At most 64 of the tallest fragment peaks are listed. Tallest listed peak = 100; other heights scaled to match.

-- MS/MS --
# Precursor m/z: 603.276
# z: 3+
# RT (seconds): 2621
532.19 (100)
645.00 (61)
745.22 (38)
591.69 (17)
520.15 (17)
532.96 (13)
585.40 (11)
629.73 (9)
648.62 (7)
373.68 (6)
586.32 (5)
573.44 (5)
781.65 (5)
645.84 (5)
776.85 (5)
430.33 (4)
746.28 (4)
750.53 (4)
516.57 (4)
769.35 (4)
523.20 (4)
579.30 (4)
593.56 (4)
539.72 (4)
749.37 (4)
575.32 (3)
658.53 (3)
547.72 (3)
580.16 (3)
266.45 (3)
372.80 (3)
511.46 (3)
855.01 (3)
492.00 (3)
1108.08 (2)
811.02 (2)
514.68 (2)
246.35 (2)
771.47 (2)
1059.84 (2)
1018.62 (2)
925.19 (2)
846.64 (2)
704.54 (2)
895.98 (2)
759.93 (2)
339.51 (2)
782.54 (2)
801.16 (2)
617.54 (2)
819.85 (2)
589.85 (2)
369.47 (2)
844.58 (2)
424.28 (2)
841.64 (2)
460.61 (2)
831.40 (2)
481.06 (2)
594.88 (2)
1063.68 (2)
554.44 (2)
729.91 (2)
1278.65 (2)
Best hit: VAYWPGAPGC[+57.0215]DDLC[+57.0215]VK - very likely, 90%
Formula: C80H118N20O24S2 | Theoretical neutral mass: 1806.8069 Da | Intensity explained: 53% | Precursor neutral mass: 1806.806 Da | Stretches of unproven order: A2-W4, P5-A7, P8-C10, D11-K16
Peak labels: y6 749.37, y9++ 532.19, y12++ 645.00, y15++ 855.01, b4 520.15, b7 745.22, b7 iso1 746.28

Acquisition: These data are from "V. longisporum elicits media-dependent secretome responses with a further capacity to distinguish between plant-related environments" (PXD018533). Sample from Verticillium longisporum. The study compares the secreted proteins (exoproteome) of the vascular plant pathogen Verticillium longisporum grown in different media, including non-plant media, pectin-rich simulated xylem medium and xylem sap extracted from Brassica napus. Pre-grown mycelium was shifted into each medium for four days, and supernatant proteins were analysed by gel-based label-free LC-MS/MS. Sample details: strain: Vl43; material: culture supernatant (exoproteome); medium: simulated xylem medium; time: 4 days in test medium after 4 days pre-culture. The enzyme used for digestion was trypsin. Acquisition: CID on LTQ Orbitrap Velos. Low-resolution MS/MS; allow 0.5 m/z on fragment masses.